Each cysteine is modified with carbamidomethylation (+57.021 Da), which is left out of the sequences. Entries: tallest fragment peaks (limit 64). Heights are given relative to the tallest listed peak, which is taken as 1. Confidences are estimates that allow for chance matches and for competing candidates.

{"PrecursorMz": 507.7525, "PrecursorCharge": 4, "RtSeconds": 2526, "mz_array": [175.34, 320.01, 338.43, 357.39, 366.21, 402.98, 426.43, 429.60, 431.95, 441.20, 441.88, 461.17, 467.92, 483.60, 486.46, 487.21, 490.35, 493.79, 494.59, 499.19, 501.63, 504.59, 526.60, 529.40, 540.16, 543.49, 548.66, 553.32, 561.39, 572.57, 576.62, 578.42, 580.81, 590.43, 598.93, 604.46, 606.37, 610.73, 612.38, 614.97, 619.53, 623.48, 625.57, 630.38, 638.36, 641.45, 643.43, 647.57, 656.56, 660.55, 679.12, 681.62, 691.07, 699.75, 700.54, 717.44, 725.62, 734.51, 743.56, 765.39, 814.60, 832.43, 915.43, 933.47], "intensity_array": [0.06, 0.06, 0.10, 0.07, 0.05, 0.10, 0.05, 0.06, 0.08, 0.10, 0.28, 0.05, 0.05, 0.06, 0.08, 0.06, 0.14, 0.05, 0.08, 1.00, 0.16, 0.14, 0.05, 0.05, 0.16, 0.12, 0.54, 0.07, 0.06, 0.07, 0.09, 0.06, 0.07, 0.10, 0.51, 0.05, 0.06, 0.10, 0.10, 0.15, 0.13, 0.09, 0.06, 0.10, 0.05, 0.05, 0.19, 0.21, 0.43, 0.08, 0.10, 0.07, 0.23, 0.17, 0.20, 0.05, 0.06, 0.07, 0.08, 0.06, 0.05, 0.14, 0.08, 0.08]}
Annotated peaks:
| m/z | ion |
|---|---|
| 175.34 | y1 +R |
| 501.63 | y4 +LGR |
| 638.36 | y5 +H |
| 499.19 | y8^2+ +DNE |
| 548.66 | y9^2+ +V |
| 598.93 | y10^2+ +T |
| 656.56 | y11^2+ +D |
| 743.56 | y13^2+ +SS |
| 357.39 | b3 +KVE |
| 543.49 | b4 +W |
| 630.38 | b5 +S |
| 717.44 | b6 +S |
| 832.43 | b7 +D |
| 933.47 | b8 +T |
| 647.57 | y11-H2O^2+ |
| 691.07 | y12-H2O^2+ |
| 612.38 | b5-H2O |
Peptide call: KVEWSSDTVDNEHLGRR
Confidence: very strong, 99%
Other contenders: none in contention
PTMs: none | Chemical formula: C85H134N28O30 | Monoisotopic mass: 2026.9821 Da | Mass error: -0.6 ppm | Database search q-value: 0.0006 | Protein match: E3 ubiquitin-protein ligase PPP1R11 (PPP1R11, A0ABM5FIS9) | Residues: 39-55

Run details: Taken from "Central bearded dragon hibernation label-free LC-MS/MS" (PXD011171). Organism: Pogona vitticeps. The peptides come from proteins digested with trypsin. Acquired on Orbitrap Fusion Lumos. Fragment m/z values are accurate only to about 0.5.